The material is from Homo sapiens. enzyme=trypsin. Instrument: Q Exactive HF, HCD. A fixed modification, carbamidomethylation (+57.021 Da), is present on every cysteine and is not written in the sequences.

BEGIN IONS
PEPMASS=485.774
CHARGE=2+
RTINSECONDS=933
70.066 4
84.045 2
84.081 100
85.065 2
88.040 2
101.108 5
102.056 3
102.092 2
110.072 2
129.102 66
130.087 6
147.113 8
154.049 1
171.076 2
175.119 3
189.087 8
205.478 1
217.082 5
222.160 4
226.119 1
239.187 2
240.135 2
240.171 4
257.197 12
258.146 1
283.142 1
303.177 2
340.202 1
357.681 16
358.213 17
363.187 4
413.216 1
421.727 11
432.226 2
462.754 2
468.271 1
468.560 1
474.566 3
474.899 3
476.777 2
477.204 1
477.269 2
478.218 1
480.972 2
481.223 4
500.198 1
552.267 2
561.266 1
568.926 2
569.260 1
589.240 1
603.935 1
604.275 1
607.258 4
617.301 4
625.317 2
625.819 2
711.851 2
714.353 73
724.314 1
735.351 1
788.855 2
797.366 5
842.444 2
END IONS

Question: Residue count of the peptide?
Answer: Number of residues: 9.

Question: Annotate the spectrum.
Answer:
mz,ion
84.081,imm(K-NH3)
714.353,y(7)
357.681,y(7)^2
257.197,b(2)
421.727,y(8)^2
101.108,a(1)
70.066,imm(P)
240.171,b(2)-NH3
617.301,y(6)
175.119,y(1)
102.056,imm(E)
842.444,y(8)
239.187,b(2)-H2O
303.177,y(3)
84.045,imm(E-H2O)
413.216,y(8)-NH3^2
283.142,PGQ internal

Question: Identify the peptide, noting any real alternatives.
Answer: KKPGQEGAR
Reliability: 0.99

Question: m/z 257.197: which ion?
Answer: That peak, m/z 257.197, is b(2): the first 2 residues (KK), charge 1+.

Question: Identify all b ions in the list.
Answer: b2.